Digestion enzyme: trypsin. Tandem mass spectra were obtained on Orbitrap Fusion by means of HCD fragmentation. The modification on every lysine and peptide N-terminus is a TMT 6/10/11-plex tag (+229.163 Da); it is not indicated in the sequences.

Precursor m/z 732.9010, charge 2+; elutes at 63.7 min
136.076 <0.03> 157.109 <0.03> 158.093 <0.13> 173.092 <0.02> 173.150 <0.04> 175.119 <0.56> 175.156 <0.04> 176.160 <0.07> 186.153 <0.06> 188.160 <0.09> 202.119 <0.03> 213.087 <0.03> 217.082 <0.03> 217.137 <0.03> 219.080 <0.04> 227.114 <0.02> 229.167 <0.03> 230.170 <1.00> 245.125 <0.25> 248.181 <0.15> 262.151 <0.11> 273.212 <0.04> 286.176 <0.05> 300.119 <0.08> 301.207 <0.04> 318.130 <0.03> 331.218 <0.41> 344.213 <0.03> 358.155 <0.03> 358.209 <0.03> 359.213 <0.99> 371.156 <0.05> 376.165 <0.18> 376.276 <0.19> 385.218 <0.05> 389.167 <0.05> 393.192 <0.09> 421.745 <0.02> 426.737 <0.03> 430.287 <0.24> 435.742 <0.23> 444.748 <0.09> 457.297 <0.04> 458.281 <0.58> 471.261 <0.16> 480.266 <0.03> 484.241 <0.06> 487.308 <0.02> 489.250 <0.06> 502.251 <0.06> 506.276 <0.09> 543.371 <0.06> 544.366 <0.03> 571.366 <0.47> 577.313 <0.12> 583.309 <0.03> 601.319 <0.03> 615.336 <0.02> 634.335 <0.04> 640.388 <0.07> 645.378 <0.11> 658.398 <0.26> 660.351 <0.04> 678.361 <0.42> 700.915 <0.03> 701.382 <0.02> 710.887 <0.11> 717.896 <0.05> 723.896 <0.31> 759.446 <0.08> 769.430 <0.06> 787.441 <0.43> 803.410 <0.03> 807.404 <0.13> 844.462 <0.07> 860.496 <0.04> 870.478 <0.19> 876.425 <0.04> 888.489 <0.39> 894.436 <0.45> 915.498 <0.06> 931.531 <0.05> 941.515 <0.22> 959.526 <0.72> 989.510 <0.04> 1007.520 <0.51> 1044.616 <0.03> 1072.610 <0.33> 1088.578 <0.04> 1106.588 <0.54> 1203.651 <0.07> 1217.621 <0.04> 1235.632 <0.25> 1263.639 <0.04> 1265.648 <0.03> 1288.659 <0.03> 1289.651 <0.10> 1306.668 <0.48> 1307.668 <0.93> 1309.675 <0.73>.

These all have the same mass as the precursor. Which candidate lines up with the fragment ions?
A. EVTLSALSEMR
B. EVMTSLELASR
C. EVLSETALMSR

Which one? C, EVLSETALMSR. Matched b and y fragment ions: 6 for A, 7 for B and 19 for C.

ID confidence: 99%
Matched peaks: intact tag 230.170 | b1 359.213 | b7 959.526 | b2 458.281 | y1 175.119 | y10 1106.588 | y9 1007.520 | b3 571.366 | y8 894.436 | b5 787.441 | y6 678.361 | a1 331.218 | b6 888.489 | b8 1072.610 | p-H2O^2+ 723.896 | b4 658.398 | y2-NH3 245.125 | a2 430.287 | b7-H2O 941.515 | b6-H2O 870.478 | y3-NH3 376.165 | y1-NH3 158.093 | y7 807.404 | y5 577.313 | y2 262.151 | y3 393.192 | y4 506.276 | internal SET-H2O 300.119 | a5 759.446 | b4-H2O 640.388 | b9 1203.651 | y4-NH3 489.250 | b5-H2O 769.430 | a3 543.371 | internal TAL 286.176 | a7 931.531 | internal SETA 389.167 | internal MS 219.080 | y9-H2O 989.510 | y8-H2O 876.425 | y10-H2O 1088.578 | a6 860.496 | y6-H2O 660.351 | a8 1044.616 | internal SET 318.130 | y1-H2O 157.109 | internal SE 217.082 | internal TA 173.092